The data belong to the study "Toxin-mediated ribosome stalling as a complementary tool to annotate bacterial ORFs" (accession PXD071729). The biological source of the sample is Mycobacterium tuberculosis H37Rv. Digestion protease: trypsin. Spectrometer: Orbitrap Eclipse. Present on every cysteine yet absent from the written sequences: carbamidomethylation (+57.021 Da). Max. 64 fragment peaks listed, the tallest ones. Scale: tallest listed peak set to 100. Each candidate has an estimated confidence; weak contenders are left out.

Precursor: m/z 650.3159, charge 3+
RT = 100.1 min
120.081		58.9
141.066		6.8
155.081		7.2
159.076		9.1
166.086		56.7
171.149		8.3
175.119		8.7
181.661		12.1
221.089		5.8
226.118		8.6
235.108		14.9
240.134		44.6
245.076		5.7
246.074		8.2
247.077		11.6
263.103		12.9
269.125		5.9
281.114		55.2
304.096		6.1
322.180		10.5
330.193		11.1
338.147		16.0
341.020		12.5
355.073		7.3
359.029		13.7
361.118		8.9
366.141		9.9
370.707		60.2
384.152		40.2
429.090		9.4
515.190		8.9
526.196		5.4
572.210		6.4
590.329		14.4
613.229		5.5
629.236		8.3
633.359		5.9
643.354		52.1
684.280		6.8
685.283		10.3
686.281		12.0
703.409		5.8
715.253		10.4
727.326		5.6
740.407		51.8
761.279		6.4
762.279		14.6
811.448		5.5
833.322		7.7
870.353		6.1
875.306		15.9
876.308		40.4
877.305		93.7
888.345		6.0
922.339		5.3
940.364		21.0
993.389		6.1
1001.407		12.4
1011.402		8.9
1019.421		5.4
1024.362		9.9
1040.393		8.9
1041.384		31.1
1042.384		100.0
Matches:
#1 VVPGAPTGGDDGDAPPGNSLR - uncertain, 60%
Precursor neutral mass: 1947.926 Da
What each peak is: 175.119 y_1 | 643.354 y_6 | 322.180 y_6++ | 740.407 y_7 | 370.707 y_7++ | 811.448 y_8 | 171.149 a_2